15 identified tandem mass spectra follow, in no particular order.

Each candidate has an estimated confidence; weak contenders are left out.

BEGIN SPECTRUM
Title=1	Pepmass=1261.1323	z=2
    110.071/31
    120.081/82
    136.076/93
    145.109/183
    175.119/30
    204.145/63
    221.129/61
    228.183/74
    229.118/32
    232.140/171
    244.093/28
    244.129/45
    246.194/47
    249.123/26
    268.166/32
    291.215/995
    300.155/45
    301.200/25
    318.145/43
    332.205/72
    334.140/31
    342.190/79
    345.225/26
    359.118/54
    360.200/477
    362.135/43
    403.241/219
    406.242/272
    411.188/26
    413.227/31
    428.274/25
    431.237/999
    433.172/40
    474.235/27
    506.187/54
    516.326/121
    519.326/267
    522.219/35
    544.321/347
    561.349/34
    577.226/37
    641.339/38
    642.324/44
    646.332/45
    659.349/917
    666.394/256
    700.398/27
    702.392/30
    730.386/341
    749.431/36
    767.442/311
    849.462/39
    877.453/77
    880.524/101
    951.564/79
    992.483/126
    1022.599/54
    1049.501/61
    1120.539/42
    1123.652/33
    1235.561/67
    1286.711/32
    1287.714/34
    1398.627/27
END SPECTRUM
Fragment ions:
291.22: y1
406.24: y2
519.33: y3
666.39: y4
767.44: y5
880.52: y6
951.56: y7
1022.60: y8
1123.65: y9
1286.71: y10
232.14: b1
360.20: b2
431.24: b3
544.32: b4
659.35: b5
730.39: b6
877.45: b7
992.48: b8
1049.50: b9
1120.54: b10
1235.56: b11
1398.63: b12
749.43: y5-H2O
342.19: b2-H2O
413.23: b3-H2O
641.34: b5-H2O
642.32: b5-NH3
204.15: a1
332.21: a2
403.24: a3
516.33: a4
702.39: a6
849.46: a7
221.13: internal TF-CO
229.12: internal LD
244.09: internal DGA
244.13: internal TAA
249.12: internal TF
300.16: internal ALD
334.14: internal DAF
359.12: internal DGAD
120.08: Imm-F
136.08: Imm-Y
145.11: cleaved tag
1287.71: y10 M+1
Likeliest peptide: (itraq4)-SQALDAFDGADYTAAITFLDK(itraq4) - 0.99
Formula: C108[13C]6H173N25[15N]2O37; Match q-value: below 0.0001; Residues whose order the peaks leave open: none

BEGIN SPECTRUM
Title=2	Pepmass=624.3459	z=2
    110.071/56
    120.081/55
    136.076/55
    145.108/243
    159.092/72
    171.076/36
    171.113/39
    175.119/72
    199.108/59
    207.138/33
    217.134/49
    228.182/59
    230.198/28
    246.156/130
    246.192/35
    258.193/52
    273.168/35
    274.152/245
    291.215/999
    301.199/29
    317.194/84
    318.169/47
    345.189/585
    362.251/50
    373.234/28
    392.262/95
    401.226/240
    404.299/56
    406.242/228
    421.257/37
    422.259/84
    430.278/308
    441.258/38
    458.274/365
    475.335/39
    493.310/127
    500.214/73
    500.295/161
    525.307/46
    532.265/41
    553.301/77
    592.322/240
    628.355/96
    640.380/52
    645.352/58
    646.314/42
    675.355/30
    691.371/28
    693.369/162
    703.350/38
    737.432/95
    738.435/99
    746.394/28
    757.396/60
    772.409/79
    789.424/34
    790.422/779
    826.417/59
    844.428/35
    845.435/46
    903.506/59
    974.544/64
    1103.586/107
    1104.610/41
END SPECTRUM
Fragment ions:
291.22: y1
406.24: y2
592.32: y3
693.37: y4
790.42: y5
903.51: y6
974.54: y7
274.15: b1
345.19: b2
458.27: b3
675.36: y4-H2O
772.41: y5-H2O
246.16: a1
317.19: a2
430.28: a3
171.11: internal PT-CO
199.11: internal PT
500.21: internal PTWD
159.09: Imm-W
145.11: cleaved tag
Likeliest peptide: (itraq4)-EALPTWDK(itraq4) - 0.99
Formula: C52[13C]6H90N12[15N]2O16; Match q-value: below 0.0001; Residues whose order the peaks leave open: none

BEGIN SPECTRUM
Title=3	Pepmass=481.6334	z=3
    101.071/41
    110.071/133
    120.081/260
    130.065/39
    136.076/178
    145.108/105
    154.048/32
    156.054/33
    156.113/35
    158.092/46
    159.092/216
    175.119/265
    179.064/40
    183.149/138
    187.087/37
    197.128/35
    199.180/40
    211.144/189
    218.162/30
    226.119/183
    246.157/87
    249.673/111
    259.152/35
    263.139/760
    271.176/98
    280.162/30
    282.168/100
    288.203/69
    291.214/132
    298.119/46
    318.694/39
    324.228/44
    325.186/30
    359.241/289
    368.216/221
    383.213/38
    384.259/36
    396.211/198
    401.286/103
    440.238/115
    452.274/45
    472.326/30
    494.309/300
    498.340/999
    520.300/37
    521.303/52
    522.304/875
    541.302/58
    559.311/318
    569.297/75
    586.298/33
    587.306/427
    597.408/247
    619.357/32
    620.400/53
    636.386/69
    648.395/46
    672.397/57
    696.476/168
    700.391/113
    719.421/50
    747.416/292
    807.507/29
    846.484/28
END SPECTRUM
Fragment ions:
175.12: y1
288.20: y2
401.29: y3
498.34: y4
249.67: y4++
597.41: y5
696.48: y6
246.16: b1
359.24: b2
522.30: b3
619.36: b4
747.42: b5
846.48: b6
158.09: y1-NH3
271.18: y2-NH3
384.26: y3-NH3
807.51: y7-NH3
218.16: a1
494.31: a3
719.42: a5
183.15: internal PL-CO
197.13: internal VP
211.14: internal PL
226.12: internal PQ
324.23: internal PLI
325.19: internal PQV
101.07: Imm-Q
136.08: Imm-Y
145.11: cleaved tag
Likeliest peptide: (itraq4)-TLYPQVVPLIR - 0.99
Formula: C66[13C]3H115N16[15N]O16; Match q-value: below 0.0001; Residues whose order the peaks leave open: none

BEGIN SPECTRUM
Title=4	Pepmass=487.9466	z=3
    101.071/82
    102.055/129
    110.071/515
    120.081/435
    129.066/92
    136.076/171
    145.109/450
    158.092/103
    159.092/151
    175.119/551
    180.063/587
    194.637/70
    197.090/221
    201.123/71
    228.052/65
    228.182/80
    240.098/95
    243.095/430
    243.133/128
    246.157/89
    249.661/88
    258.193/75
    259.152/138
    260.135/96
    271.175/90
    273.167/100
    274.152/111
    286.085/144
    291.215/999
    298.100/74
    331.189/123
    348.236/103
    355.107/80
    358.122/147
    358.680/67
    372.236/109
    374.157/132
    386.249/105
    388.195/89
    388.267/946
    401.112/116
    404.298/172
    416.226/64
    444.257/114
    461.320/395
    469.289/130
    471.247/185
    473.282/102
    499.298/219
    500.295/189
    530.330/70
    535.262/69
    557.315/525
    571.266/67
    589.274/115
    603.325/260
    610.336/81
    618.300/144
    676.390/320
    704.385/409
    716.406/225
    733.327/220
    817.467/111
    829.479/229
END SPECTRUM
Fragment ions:
291.22: y1
388.27: y2
194.64: y2++
259.15: b1
372.24: b2
500.30: b3
557.32: b4
704.39: b5
817.47: b6
499.30: y3-NH3
444.26: y6-H2O++
676.39: a5
101.07: Imm-Q
102.06: Imm-E
120.08: Imm-F
145.11: cleaved tag
Likeliest peptide: (itraq4)-NLQGFLEQPK(itraq4) - 0.99
Formula: C61[13C]6H108N16[15N]2O18; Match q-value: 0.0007; Residues whose order the peaks leave open: E7-Q8

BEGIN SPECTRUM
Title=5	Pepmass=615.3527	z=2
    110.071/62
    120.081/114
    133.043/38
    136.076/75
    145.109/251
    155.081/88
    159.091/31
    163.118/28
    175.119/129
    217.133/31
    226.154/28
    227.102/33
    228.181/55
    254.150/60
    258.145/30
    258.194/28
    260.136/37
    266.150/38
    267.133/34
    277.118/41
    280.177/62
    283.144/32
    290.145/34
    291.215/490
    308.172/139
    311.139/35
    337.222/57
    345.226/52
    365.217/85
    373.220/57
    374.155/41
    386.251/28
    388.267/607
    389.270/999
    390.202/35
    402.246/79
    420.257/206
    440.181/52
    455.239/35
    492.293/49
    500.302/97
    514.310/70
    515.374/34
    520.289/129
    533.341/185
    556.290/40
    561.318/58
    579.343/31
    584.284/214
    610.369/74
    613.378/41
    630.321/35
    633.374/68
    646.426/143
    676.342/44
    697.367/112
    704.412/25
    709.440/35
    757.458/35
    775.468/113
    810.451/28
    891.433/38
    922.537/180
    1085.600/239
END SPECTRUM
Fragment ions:
291.22: y1
420.26: y2
533.34: y3
646.43: y4
775.47: y5
922.54: y6
308.17: b1
455.24: b2
584.28: b3
697.37: b4
810.45: b5
402.25: y2-H2O
757.46: y5-H2O
280.18: a1
556.29: a3
390.20: internal FEL
120.08: Imm-F
136.08: Imm-Y
145.11: cleaved tag
Likeliest peptide: (itraq4)-YFELLEK(itraq4) - 0.85; (itraq4)-YFEILEK(itraq4) - 0.10
The I/L forms fit the peaks equally well.
Formula: C54[13C]6H92N10[15N]2O15; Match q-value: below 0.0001; Residues whose order the peaks leave open: none

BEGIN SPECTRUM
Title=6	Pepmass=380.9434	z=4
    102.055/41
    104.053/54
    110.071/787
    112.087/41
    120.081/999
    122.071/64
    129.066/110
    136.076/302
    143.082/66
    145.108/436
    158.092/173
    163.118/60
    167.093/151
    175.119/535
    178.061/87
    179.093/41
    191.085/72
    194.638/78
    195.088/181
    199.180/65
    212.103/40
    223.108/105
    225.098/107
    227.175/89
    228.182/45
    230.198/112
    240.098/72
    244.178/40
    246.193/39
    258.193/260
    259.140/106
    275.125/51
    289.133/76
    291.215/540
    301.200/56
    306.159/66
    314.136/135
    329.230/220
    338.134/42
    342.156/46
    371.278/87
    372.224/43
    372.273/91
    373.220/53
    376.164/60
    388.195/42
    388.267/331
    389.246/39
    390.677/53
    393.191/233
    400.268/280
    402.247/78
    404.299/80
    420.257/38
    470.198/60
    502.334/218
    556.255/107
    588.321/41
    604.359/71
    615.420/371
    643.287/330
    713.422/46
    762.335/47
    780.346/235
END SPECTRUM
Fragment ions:
175.12: y1
306.16: y2
393.19: y3
556.26: y4
643.29: y5
780.35: y6
390.68: y6++
258.19: b1
329.23: b2
400.27: b3
604.36: b5
158.09: y1-NH3
289.13: y2-NH3
376.16: y3-NH3
762.34: y6-H2O
230.20: a1
372.27: a3
143.08: internal AA
167.09: internal GH-CO
195.09: internal GH
225.10: internal HS
275.13: internal HH
338.13: internal SYS
342.16: internal FGH
104.05: Imm-M
110.07: Imm-H
112.09: Imm-R-NH3
120.08: Imm-F
136.08: Imm-Y
145.11: cleaved tag
Likeliest peptide: (itraq4)-IAAFGHHSYSMR - 0.99
Formula: C65[13C]3H101N20[15N]O17S; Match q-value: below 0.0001; Residues whose order the peaks leave open: F4-G5

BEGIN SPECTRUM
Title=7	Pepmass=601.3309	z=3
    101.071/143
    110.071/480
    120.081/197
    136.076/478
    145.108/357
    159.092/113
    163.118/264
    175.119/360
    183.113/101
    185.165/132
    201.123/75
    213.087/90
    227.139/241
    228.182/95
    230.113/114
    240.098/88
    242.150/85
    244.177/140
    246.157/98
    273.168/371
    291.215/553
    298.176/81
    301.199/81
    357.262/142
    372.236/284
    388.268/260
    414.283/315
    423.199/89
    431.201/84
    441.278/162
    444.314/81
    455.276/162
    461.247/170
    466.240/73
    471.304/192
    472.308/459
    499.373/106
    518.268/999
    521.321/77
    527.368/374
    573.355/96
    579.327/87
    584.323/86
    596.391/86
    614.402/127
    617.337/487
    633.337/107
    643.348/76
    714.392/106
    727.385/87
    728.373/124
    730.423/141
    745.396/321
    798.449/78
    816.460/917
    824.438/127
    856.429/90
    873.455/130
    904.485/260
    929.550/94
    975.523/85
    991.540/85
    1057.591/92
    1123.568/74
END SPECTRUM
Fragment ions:
175.12: y1
246.16: y2
461.25: y5
518.27: y6
617.34: y7
745.40: y8
873.46: y9
244.18: b1
357.26: b2
414.28: b3
527.37: b4
614.40: b5
816.46: b7
929.55: b8
727.39: y8-H2O
728.37: y8-NH3
856.43: y9-NH3
596.39: b5-H2O
798.45: b7-H2O
499.37: a4
183.11: internal LS-H2O
201.12: internal LS
230.11: internal ASA
242.15: internal LQ
101.07: Imm-Q
145.11: cleaved tag
Likeliest peptide: (itraq4)-VIGLSSDLQQVGGASAR - 0.99
Formula: C73[13C]3H132N23[15N]O26; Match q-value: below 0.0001; Residues whose order the peaks leave open: S6-D7, G13-S15

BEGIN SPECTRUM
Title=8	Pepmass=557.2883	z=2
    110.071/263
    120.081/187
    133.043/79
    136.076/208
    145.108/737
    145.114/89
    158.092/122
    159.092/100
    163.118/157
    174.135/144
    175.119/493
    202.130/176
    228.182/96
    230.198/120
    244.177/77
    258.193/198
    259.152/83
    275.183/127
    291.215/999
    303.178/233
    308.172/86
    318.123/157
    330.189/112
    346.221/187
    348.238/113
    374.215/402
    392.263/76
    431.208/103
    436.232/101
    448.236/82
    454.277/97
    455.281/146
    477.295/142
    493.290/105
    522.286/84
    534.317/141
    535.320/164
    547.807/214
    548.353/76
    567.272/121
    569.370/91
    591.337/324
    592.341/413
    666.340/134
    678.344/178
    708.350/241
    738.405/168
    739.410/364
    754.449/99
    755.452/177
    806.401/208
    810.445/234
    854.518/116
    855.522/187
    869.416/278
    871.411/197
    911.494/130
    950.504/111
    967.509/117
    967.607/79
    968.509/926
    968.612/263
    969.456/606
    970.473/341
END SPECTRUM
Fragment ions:
175.12: y1
448.24: y3
678.34: y5
806.40: y6
308.17: b1
436.23: b2
567.27: b3
666.34: b4
158.09: y1-NH3
318.12: y2-NH3
431.21: y3-NH3
133.04: Imm-C(cam)
136.08: Imm-Y
145.11: cleaved tag
Likeliest peptide: (itraq4)-YQMVLC(cam)R - 0.90
Formula: C45[13C]3H80N13[15N]O12S2; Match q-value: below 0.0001; Residues whose order the peaks leave open: L5-C6

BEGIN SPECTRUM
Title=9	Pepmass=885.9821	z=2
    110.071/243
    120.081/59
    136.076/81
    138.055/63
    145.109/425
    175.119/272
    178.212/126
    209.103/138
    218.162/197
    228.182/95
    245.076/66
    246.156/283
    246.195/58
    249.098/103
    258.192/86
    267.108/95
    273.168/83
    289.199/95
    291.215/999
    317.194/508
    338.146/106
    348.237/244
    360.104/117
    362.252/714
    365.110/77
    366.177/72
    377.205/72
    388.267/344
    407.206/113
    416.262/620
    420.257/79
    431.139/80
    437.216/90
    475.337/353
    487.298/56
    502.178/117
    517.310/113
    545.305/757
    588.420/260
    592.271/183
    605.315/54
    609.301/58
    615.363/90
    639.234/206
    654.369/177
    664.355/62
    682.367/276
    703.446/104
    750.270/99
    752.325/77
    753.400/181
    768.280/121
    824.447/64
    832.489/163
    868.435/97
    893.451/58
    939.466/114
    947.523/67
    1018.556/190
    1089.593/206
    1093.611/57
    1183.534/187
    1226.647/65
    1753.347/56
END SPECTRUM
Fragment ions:
291.22: y1
362.25: y2
475.34: y3
588.42: y4
703.45: y5
832.49: y6
947.52: y7
1018.56: y8
1089.59: y9
1226.65: y10
246.16: b1
317.19: b2
416.26: b3
545.31: b4
682.37: b5
753.40: b6
939.47: b8
1183.53: b10
592.27: b10++
605.32: y10-NH3++
664.36: b5-H2O
218.16: a1
289.20: a2
388.27: a3
517.31: a4
654.37: a5
209.10: internal HA
245.08: internal DE
249.10: internal EH-H2O
267.11: internal EH
338.15: internal EHA
360.10: internal DED
366.18: internal VEH
431.14: internal ADED
437.22: internal AVEH
110.07: Imm-H
145.11: cleaved tag
Likeliest peptide: (itraq4)-TAVEHAADEDILAK(itraq4) - 0.90
Formula: C71[13C]6H127N19[15N]2O26; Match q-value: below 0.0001; Residues whose order the peaks leave open: none

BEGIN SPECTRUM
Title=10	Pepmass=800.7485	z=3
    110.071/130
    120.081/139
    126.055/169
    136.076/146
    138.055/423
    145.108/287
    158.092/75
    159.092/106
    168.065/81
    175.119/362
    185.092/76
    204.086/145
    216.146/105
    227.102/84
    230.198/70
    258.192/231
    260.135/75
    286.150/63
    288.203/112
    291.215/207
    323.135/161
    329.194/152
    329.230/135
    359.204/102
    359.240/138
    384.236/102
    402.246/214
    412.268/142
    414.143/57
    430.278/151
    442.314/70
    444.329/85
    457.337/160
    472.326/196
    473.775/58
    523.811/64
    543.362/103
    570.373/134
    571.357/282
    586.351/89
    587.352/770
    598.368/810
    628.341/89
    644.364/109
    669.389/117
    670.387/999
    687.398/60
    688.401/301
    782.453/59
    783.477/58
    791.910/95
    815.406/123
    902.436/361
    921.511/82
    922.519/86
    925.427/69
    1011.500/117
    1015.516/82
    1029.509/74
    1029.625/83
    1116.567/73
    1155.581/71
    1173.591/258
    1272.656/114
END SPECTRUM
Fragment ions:
175.12: y1
815.41: y6
902.44: y7
1015.52: y8
1116.57: y9
1173.59: y10
1272.66: y11
258.19: b1
402.25: b3
598.37: b5
782.45: b7
1029.51: b9
158.09: y1-NH3
286.15: y2-NH3
1155.58: y10-H2O
384.24: b3-H2O
1011.50: b9-H2O
230.20: a1
570.37: a5
136.08: Imm-Y
145.11: cleaved tag
Likeliest peptide: (itraq4)-LGSPVPSC(cam)SVVGTISSYYVQR - 0.99
Formula: C103[13C]3H170N27[15N]O33S; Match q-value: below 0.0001; Residues whose order the peaks leave open: G2-S3, P4-V5, P6-S7, C8-S9, S16-Q20

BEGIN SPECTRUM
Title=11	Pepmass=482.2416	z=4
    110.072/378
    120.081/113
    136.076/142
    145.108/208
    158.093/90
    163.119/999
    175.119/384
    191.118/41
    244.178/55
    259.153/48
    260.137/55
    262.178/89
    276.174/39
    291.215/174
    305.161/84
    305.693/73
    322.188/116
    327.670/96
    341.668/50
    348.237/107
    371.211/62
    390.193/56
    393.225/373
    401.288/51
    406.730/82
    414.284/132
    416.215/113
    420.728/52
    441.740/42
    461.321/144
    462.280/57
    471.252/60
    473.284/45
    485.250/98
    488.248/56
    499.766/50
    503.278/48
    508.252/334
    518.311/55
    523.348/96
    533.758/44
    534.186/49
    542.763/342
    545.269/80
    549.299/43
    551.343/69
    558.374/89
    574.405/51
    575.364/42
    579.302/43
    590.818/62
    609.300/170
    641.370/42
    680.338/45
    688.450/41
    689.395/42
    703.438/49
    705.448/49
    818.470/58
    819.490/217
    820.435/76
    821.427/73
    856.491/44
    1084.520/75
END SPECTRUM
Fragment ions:
175.12: y1
305.69: y3++
499.77: y6++
549.30: y7++
260.14: b1
488.25: b3
545.27: b4
341.67: b5++
158.09: y1-NH3
110.07: Imm-H
136.08: Imm-Y
145.11: cleaved tag
Likeliest peptide: (itraq4)-DIDGHM(ox)VC(cam)LDK(itraq4)YR - 0.99
Formula: C76[13C]6H132N22[15N]2O25S2; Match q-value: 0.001; Residues whose order the peaks leave open: I2-D3, C8-D10, K11-Y12

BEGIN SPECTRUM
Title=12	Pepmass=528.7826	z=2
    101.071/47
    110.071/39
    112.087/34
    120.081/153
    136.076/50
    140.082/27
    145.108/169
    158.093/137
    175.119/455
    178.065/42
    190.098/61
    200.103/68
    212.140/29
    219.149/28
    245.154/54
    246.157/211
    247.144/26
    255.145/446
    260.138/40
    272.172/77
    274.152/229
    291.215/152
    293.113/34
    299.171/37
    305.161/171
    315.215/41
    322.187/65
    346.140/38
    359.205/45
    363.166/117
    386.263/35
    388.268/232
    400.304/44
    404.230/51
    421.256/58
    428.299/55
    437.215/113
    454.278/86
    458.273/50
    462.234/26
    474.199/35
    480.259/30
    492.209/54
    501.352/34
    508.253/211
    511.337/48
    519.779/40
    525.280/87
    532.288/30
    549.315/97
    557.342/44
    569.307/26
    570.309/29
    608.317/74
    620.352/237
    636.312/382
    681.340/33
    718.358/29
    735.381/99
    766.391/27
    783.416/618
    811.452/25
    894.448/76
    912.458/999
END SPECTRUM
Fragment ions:
175.12: y1
322.19: y2
421.26: y3
549.32: y4
620.35: y5
783.42: y6
274.15: b1
437.22: b2
508.25: b3
636.31: b4
735.38: b5
158.09: y1-NH3
305.16: y2-NH3
404.23: y3-NH3
532.29: y4-NH3
766.39: y6-NH3
718.36: b5-NH3
246.16: a1
480.26: a3
608.32: a4
519.78: p-H2O++
200.10: internal AQ
219.15: internal VF-CO
247.14: internal VF
299.17: internal AQV
363.17: internal YAQ
462.23: internal YAQV
101.07: Imm-Q
112.09: Imm-R-NH3
120.08: Imm-F
136.08: Imm-Y
145.11: cleaved tag
Likeliest peptide: (itraq4)-EYAQVFR - 0.99
Formula: C46[13C]3H73N12[15N]O13; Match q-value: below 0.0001; Residues whose order the peaks leave open: none

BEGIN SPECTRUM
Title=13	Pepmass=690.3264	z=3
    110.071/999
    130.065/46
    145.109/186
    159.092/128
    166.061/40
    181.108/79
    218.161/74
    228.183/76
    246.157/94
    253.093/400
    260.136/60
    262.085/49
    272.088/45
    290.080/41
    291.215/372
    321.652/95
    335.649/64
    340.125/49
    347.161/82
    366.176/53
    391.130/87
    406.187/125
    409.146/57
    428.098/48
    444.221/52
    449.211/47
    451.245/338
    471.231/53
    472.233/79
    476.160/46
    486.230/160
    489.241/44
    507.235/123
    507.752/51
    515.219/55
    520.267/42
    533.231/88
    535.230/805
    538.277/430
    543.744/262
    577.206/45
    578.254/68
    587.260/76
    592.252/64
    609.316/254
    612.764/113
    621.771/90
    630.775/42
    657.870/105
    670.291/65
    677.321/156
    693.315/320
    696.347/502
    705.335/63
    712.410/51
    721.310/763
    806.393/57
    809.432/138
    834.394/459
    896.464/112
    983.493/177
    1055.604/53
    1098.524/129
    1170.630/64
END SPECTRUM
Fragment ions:
291.22: y1
451.25: y2
538.28: y3
609.32: y4
696.35: y5
809.43: y6
896.46: y7
983.49: y8
1098.52: y9
246.16: b1
406.19: b2
535.23: b3
721.31: b4
834.39: b5
486.23: b6++
543.74: b7++
587.26: b8++
630.78: b9++
520.27: y3-H2O
578.25: b8-H2O++
621.77: b9-H2O++
218.16: a1
507.24: a3
693.32: a4
253.09: internal HD
262.09: internal C(cam)E-CO
290.08: internal C(cam)E
340.13: internal HDS
366.18: internal IHD
476.16: internal C(cam)EW
110.07: Imm-H
159.09: Imm-W
145.11: cleaved tag
Likeliest peptide: (itraq4)-TC(cam)EWIHDSSLSASC(cam)K(itraq4) - 0.99
Formula: C81[13C]6H137N23[15N]2O29S2; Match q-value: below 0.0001; Residues whose order the peaks leave open: none

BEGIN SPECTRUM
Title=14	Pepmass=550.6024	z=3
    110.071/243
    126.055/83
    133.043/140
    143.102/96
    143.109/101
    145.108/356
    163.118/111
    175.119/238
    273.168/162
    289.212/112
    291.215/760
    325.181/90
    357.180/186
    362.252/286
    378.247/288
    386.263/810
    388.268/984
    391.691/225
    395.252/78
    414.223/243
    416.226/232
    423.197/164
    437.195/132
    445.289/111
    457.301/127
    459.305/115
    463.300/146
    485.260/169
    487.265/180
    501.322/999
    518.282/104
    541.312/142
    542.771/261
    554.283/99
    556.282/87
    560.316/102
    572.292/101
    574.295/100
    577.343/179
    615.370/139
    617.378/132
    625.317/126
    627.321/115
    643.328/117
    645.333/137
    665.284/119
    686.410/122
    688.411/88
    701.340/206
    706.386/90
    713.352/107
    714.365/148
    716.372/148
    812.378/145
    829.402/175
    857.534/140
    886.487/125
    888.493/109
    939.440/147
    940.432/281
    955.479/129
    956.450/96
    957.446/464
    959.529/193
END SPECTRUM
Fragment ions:
291.22: y1
362.25: y2
463.30: y3
577.34: y4
706.39: y5
395.25: b2
713.35: b5
357.18: b5++
437.20: b6++
445.29: y3-H2O
560.32: y4-NH3
110.07: Imm-H
133.04: Imm-C(cam)
145.11: cleaved tag
Likeliest peptide: (itraq4)-IHM(ox)GNC(cam)AENTAK(itraq4) - 0.99
Formula: C61[13C]6H112N20[15N]2O22S2; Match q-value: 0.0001; Residues whose order the peaks leave open: I1-H2, M3-N5

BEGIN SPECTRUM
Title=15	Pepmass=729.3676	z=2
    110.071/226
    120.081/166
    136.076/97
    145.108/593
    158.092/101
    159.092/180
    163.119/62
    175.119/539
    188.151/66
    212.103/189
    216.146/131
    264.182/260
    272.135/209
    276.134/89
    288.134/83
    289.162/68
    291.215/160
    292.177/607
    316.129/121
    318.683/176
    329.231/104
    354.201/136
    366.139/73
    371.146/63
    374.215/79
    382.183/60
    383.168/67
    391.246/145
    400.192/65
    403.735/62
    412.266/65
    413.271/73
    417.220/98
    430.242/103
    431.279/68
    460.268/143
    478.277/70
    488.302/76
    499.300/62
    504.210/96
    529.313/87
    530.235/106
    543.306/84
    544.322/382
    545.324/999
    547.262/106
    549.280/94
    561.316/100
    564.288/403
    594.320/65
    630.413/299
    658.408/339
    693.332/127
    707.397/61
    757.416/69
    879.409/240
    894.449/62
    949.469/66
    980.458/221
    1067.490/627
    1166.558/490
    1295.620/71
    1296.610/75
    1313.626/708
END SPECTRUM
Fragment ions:
175.12: y1
289.16: y2
417.22: y3
564.29: y4
693.33: y5
879.41: y6
980.46: y7
1067.49: y8
1166.56: y9
292.18: b1
391.25: b2
478.28: b3
894.45: b6
158.09: y1-NH3
272.14: y2-NH3
400.19: y3-NH3
547.26: y4-NH3
460.27: b3-H2O
561.32: b4-H2O
264.18: a1
276.13: internal FQ
288.13: internal TW
316.13: internal WE
504.21: internal STWE
120.08: Imm-F
159.09: Imm-W
145.11: cleaved tag
Likeliest peptide: (itraq4)-FVSTWEFQNR - 0.99
Formula: C65[13C]3H96N17[15N]O18; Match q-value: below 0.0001; Residues whose order the peaks leave open: none

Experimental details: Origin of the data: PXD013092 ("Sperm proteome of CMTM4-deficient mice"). Species sampled: Mus musculus. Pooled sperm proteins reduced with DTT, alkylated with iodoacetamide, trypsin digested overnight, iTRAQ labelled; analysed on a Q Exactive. Conditions of this sample: material: sperm; itraq mix: Cmtm4 knockout and wild type. Enzymatic digestion was performed using trypsin. Which instrument? Q Exactive.